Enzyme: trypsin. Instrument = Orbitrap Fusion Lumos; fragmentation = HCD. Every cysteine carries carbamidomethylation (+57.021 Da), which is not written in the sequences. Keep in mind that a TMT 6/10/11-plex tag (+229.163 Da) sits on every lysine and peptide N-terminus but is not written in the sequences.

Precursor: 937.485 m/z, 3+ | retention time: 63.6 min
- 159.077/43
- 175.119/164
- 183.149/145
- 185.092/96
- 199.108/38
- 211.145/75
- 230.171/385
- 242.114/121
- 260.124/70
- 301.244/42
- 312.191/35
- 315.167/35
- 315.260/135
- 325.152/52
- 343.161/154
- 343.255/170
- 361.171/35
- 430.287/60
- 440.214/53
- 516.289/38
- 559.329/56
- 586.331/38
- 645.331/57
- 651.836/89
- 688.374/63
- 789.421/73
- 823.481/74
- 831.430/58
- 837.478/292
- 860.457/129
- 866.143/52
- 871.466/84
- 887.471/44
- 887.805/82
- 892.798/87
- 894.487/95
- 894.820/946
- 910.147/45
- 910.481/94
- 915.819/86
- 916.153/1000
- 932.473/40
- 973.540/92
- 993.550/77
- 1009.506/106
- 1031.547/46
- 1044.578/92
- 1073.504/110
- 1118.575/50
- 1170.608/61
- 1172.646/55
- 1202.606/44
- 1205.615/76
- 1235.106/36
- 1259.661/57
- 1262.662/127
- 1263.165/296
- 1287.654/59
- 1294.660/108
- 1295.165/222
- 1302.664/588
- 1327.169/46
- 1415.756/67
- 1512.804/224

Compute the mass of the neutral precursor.
By the relation M = (m/z − 1.00728) × 3, M is 2809.433 Da.

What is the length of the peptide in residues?
Its length is 21 residues.

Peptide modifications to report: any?
Yes, this peptide carries oxidation on M16 and oxidation on M19.

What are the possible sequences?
{"ISEETALAQSGKPNEM[Oxidation]SQM[Oxidation]LR": "99%"}

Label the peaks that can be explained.
175.119  y1
230.171  whole tag
315.260  a1
343.255  b1
430.287  b2
559.329  b3
586.331  y5-64
688.374  b4
789.421  b5
837.478  b12^2+
860.457  b6
916.153  parent-64^3+
973.540  b7
1044.578  b8
1073.504  y9-64
1172.646  b9
1259.661  b10

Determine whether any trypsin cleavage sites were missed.
None were missed.